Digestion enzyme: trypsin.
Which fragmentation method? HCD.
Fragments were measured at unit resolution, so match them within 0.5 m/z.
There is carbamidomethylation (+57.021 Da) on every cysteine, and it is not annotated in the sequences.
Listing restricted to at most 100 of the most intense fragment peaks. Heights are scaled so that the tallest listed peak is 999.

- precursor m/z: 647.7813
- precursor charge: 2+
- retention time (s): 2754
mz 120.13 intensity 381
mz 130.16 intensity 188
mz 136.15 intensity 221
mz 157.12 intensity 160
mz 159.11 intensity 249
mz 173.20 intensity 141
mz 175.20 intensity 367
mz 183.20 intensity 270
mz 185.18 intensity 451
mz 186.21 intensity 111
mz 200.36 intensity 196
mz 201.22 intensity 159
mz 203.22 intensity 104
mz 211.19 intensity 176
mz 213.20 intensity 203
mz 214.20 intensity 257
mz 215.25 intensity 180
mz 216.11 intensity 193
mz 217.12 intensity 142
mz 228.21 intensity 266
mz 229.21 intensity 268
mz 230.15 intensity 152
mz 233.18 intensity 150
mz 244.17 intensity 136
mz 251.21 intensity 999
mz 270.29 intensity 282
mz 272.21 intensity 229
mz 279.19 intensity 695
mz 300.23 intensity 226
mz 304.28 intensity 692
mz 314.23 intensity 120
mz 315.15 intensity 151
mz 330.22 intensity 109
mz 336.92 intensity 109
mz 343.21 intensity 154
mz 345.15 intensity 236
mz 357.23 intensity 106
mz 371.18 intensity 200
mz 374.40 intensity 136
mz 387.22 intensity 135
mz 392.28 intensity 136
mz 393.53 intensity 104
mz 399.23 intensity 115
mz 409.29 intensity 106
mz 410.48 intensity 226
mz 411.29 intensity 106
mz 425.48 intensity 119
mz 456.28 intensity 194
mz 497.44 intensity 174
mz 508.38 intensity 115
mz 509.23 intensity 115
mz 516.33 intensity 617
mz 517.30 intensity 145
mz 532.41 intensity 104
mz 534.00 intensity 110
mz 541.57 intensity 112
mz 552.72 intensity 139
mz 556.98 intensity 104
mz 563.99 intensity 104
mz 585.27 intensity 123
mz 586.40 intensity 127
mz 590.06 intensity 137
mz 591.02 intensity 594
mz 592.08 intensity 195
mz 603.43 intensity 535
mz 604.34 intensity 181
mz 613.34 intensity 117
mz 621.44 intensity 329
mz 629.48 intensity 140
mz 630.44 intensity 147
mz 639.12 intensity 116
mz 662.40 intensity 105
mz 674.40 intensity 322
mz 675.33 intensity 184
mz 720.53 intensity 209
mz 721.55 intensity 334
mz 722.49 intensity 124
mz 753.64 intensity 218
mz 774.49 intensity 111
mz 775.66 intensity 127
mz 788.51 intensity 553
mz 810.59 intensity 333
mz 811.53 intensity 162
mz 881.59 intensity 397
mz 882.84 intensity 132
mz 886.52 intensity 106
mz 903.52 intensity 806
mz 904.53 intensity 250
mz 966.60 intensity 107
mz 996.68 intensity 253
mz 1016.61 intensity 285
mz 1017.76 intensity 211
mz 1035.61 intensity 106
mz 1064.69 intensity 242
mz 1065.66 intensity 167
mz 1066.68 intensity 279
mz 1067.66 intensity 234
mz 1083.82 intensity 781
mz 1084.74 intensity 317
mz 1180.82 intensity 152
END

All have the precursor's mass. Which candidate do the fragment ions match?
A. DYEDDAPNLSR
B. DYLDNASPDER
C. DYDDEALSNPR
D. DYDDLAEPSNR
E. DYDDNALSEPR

B
Matched b and y fragment ions: 6 for A, 13 for B, 9 for C, 8 for D and 9 for E.

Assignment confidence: 0.99
Marked peaks:
Y immonium: 136.15
y1: 175.20
a2: 251.21
b2: 279.19
y2: 304.28
b3: 392.28
y4: 516.33
y4 13C: 517.30
y5-NH3: 586.40
y5: 603.43
b5: 621.44
precursor-H2O++: 639.12
y6: 674.40
y6 13C: 675.33
y7: 788.51
y8: 903.52
y8 13C: 904.53
y9: 1016.61
y9 13C: 1017.76